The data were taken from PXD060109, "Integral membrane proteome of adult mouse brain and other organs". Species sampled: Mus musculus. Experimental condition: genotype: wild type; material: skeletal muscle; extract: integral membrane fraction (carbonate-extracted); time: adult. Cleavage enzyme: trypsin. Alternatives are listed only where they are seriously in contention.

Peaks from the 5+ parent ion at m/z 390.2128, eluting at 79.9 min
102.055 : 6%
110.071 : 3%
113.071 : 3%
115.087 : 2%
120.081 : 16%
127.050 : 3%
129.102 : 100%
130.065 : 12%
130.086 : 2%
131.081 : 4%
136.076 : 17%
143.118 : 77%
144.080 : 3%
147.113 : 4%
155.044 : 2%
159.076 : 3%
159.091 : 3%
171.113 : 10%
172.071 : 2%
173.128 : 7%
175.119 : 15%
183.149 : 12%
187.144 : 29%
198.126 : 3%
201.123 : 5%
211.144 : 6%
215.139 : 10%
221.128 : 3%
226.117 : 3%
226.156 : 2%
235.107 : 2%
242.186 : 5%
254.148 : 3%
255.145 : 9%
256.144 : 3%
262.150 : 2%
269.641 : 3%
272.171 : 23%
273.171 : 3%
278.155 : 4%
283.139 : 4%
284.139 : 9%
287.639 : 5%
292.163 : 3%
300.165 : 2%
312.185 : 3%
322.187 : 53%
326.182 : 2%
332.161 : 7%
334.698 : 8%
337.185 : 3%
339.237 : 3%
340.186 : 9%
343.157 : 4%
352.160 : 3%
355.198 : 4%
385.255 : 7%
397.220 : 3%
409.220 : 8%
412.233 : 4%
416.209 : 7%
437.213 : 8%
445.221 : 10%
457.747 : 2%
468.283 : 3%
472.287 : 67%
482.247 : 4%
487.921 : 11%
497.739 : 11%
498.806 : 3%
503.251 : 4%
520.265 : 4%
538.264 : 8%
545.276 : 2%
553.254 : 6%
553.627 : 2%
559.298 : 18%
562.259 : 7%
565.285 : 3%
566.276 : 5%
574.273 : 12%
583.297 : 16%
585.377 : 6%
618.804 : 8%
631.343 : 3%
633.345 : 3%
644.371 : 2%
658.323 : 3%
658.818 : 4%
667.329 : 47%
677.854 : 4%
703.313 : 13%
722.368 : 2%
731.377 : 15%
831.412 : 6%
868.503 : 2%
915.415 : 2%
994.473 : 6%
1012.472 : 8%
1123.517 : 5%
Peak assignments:
175.119: y1 +R
322.187: y2 +F
437.213: y3 +D
574.273: y4 +H
287.639: y4(2+)
703.313: y5 +E
352.160: y5(2+)
235.107: y5(3+)
831.412: y6 +K
416.209: y6(2+)
994.473: y7 +Y
497.739: y7(2+)
332.161: y7(3+)
1123.517: y8 +E
562.259: y8(2+)
618.804: y9(2+) +L
667.329: y10(2+) +P
445.221: y10(3+)
731.377: y11(2+) +K
487.921: y11(3+)
559.298: y13(3+) +TL
159.076: b2 +TG
343.157: y5-18(2+)
553.254: y8-18(2+)
658.323: y10-18(2+)
658.818: y10-17(2+)
722.368: y11-18(2+)
254.148: b3-18
355.198: b4-18
468.283: b5-18
131.081: a2
339.237: internal LKP
340.186: internal PLE
503.251: internal PLEY
631.343: internal PLEYK
102.055: imm. E
110.071: imm. H
120.081: imm. F
136.076: imm. Y
Possible sequences: {"TGITLKPLEYKEHDFR": "99%"}
Formula: C89H139N23O26 | Bond coverage: 13 of 15 | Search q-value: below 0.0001 | From protein: Myosin-binding protein C, fast-type (Mybpc2, Q5XKE0) | Position in protein: 1025-1040 | Order taken from the database: T1-G2, T4-L5
Probable co-eluting peptide: GNKPWISLPR, charge 3, m/z 389.89; its peaks: b2 172.071, y2 272.171, b3 300.165, y3 385.255, b4 397.220, y4 472.287, b5 583.297, y7 868.503